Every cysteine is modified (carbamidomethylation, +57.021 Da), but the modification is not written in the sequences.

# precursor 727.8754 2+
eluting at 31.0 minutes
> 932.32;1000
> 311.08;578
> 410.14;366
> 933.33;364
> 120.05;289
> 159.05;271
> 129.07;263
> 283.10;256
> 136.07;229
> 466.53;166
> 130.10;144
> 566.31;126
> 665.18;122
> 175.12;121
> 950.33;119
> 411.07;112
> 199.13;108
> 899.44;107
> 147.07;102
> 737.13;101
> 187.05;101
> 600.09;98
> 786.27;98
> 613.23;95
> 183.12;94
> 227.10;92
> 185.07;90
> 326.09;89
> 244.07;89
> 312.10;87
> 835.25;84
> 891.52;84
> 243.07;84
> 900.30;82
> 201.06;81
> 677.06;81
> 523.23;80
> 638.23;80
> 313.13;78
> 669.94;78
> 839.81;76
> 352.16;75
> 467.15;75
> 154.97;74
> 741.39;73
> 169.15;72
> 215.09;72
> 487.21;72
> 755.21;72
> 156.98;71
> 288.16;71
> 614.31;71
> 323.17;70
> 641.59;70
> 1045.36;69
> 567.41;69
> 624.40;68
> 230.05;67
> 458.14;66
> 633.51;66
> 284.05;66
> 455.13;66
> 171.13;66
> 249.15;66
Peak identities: y1 +R = 175.12, y6 = 665.18, y8 +GI = 835.25, y9 +P = 932.32, y10 +I = 1045.36, b2 +FY = 311.08, b3 +V = 410.14, b4 +I = 523.23, y1-H2O = 156.98, a2 = 283.10, imm(Y) = 136.07, b3 M+1 = 411.07, y9 M+1 = 933.33
Proposed sequence: FYVIPGIGNFGDR
Assignment confidence: 0.99
Modified residues: none | Formula: C69H99N17O18 | Precursor error: +0.6 ppm | Bonds covered: 6 of 12 | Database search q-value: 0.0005 | Organism: Drosophila melanogaster | Stretches of unproven order: F1-Y2, G6-I7, G8-D12

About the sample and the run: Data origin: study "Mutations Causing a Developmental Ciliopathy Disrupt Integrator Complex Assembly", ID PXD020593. Species in the dataset: Drosophila melanogaster and Homo sapiens. Sample conditions: strain: S2. Protease for the digest: trypsin. The instrument was Orbitrap Fusion. Fragments were measured at unit resolution, so match them within 0.5 m/z.